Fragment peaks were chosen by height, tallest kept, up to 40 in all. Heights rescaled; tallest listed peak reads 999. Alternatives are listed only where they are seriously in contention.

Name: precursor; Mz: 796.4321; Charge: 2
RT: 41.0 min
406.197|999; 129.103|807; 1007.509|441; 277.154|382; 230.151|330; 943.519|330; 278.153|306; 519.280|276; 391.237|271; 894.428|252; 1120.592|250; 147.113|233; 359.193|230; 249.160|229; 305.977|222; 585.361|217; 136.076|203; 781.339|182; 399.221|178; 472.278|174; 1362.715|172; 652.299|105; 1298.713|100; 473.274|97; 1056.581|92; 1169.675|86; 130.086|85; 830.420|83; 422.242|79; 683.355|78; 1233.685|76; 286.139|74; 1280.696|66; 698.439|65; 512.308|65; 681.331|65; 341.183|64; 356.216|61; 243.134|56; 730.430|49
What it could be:
#1 TKELIILEDDM[Oxidation]KK - very strong
Formula: C69H122N16O24S; Theoretical neutral mass: 1590.8539 Da; Precursor error: -2.6 ppm; Share of listed intensity explained: 52%; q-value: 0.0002; Organism: Clostridioides difficile; Measured neutral mass: 1590.850 Da
Fragment ions:
* 129.10 = y1-H2O
* 130.09 = y1-NH3
* 147.11 = y1
* 230.15 = b2
* 341.18 = b3-H2O
* 356.22 = ELI internal
* 359.19 = b3
* 422.24 = y3
* 472.28 = b4
* 473.27 = y4-CH4SO
* 585.36 = b5
* 652.30 = y5
* 698.44 = b6
* 781.34 = y6
* 830.42 = y7-CH4SO
* 894.43 = y7
* 1007.51 = y8
* 1120.59 = y9
* 1169.68 = y10-CH4SO
* 1233.69 = y10
* 1298.71 = y11-CH4SO
* 1362.72 = y11

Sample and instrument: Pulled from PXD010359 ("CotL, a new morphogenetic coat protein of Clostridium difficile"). In terms of species, the sample is from Clostridioides difficile 630. Sample details: strain: 630; material: spores; extract: total spore proteins, urea 8 M. The peptides come from proteins digested with trypsin. The mass spectrometer used was Q Exactive HF, with HCD as the fragmentation method.